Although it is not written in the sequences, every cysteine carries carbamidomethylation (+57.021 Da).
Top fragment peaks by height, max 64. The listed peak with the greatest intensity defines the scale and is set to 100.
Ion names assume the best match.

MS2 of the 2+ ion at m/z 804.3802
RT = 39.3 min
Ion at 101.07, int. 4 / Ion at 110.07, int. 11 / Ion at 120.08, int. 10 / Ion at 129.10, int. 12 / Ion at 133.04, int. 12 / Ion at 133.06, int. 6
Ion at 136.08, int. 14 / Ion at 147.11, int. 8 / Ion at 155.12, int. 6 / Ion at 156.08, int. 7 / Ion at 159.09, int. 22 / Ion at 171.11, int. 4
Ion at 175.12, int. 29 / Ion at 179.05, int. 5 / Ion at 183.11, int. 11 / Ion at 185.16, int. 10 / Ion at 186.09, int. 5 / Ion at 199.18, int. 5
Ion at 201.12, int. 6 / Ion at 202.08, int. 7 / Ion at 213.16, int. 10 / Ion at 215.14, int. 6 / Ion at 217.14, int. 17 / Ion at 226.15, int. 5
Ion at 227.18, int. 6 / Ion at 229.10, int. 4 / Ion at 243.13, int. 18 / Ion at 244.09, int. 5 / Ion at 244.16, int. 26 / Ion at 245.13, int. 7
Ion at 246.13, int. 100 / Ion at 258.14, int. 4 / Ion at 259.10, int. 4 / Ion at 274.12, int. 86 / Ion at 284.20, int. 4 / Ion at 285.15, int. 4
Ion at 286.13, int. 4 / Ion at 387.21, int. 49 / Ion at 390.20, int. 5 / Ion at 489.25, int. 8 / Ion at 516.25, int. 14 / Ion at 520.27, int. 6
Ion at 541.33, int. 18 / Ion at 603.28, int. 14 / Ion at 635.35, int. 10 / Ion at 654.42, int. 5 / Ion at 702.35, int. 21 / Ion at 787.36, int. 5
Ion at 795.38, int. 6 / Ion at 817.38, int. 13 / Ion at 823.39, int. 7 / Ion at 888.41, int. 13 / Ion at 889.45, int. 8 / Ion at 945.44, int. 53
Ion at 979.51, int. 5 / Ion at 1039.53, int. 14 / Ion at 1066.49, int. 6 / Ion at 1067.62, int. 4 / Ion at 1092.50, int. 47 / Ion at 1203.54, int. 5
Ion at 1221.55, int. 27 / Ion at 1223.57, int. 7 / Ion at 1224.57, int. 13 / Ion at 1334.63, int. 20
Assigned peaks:
a2: 246.13
b2: 274.12
y9: 945.44
b3: 387.21
y10: 1092.50
y1: 175.12
y11: 1221.55
y6: 702.35
y12: 1334.63
internal LE: 243.13
b4: 516.25
y5: 603.28
y7: 817.38
y8: 888.41
a1: 133.04
imm F: 120.08
internal LE-CO: 215.14
internal LL: 227.18
y11-H2O: 1203.54
internal LL-CO: 199.18
internal NA: 186.09
imm Q: 101.07
internal VNA: 285.15
Top hit: CLLEFGADVNAQDR (confidence 99%)
Modified residues: only the fixed ones
Chemical formula: C67H106N20O24S
Error: +3.0 ppm
Matched intensity: 62%
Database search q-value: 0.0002
Species: Arabidopsis thaliana
Measured neutral mass: 1606.746 Da
Residues whose order the peaks leave open: C1-L2, N10-D13

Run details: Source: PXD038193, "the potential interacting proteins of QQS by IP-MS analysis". The sample under study is from Arabidopsis thaliana. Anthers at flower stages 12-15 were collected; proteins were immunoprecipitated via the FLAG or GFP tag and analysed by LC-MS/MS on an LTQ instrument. Experimental condition: material: anthers; time: flower stage 12-15; genotype: wild type; extract: anti-FLAG immunoprecipitation. The protein sample was treated with trypsin for digestion. Precursors were fragmented using HCD; instrument: LTQ.